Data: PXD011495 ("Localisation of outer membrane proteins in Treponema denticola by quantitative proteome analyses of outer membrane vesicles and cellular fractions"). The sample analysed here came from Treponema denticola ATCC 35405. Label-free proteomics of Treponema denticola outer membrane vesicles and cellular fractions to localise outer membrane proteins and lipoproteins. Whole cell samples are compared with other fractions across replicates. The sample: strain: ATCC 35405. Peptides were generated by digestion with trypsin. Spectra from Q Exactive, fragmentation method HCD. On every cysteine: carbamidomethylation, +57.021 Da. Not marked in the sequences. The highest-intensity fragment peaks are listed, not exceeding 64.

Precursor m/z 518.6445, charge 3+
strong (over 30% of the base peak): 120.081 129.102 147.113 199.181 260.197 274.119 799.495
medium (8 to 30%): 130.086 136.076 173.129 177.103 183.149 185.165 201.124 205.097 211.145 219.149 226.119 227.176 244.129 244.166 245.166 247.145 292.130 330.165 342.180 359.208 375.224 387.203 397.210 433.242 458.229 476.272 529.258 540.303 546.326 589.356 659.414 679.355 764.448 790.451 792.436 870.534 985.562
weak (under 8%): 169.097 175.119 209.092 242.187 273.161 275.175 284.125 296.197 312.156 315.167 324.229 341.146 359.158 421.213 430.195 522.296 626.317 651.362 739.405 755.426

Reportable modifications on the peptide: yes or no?
No reportable modification.

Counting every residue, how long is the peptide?
It contains 14 residues.

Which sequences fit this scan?
IIVDKDAPLITDIK, probability 0.99

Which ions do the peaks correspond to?
  147.11 y1
  260.20 y2
  375.22 y3
  476.27 y4
  589.36 y5
  799.50 y7
  870.53 y8
  985.56 y9
  227.18 b2
  755.43 b7
  129.10 y1-18
  130.09 y1-17
  242.19 y2-18
  199.18 a2
  284.13 internal DAP
  312.16 internal ITD-18
  315.17 internal KDA
  324.23 internal PLI
  330.17 internal ITD
  359.16 internal DKD
  397.21 internal DAPL
  430.20 internal DKDA
  458.23 internal VDKD
  540.30 internal PLITD

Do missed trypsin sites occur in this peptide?
Total missed: 1 (after K5).

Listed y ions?
y1, y2, y3, y4, y5, y7, y8 and y9.

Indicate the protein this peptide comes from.
Uncharacterized protein (TDE_2708, Q73J68), residues 838 to 851.

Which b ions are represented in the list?
b2 and b7.